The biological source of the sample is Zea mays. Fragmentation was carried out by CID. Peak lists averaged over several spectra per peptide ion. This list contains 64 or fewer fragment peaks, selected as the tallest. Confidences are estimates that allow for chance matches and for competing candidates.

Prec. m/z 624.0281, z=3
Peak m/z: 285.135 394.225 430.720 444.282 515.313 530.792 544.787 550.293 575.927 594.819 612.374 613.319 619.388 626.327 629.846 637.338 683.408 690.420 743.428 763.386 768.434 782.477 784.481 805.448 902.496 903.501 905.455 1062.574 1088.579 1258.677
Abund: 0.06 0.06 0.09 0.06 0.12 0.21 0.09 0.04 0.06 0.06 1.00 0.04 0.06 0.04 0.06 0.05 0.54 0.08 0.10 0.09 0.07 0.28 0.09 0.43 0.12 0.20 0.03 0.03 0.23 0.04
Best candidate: ALAHLLADPWVAPAVLGR
Certainty: firm, 99%
Molecular formula: C88H140N24O21
Order not fixed by the main ion series: A1-L6, V15-R18
Marked peaks: 394.225 b8-H2O²⁺, 444.282 y4, 515.313 y5, 544.787 b10²⁺, 612.374 y6, 619.388 b6, 626.327 y12²⁺, 629.846 b12²⁺, 683.408 y7, 690.420 b7, 782.477 y8, 805.448 b8, 902.496 b9, 1088.579 b10, 1258.677 b12